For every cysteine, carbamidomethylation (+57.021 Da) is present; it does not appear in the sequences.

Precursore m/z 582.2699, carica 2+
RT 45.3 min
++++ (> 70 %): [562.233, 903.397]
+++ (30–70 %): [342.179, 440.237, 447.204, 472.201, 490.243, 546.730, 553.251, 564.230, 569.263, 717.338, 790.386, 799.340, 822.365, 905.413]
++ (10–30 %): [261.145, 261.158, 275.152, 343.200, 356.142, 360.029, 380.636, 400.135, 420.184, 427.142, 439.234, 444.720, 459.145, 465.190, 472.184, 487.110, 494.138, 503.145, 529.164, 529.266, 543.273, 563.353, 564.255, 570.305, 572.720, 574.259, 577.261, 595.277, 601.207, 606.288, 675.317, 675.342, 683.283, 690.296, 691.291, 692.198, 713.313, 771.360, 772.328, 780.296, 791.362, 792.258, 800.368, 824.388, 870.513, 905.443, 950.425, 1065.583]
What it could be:
- NVQPMFADLE [0.98]
PTMs: none
Calculated mass: 1162.5329 Da
Bond coverage: 5 of 9
Protein: Amidophosphoribosyltransferase (purF, A0A0H3C8U0)
Organism: Caulobacter vibrioides
Neutral mass: 1162.525 Da
Cleavage: one end was not made by the enzyme
Residues whose order the peaks leave open: N1-V2, M5-F6, A7-D8, L9-E10
Annotated peaks:
m/z 261.145: y2
m/z 342.179: b3
m/z 439.234: b4
m/z 447.204: y4
m/z 553.251: b5-NH3
m/z 562.233: int(PMFAD)
m/z 675.317: int(PMFADL)
m/z 717.338: b6
m/z 771.360: b7-NH3
m/z 822.365: y7
m/z 903.397: b8
m/z 950.425: y8

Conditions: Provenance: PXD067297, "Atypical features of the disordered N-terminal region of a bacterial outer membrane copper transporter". This sample is of Caulobacter vibrioides NA1000 origin. Sample details: strain: NA1000; medium: PYE. The proteins were cleaved with trypsin. Spectra from timsTOF Pro.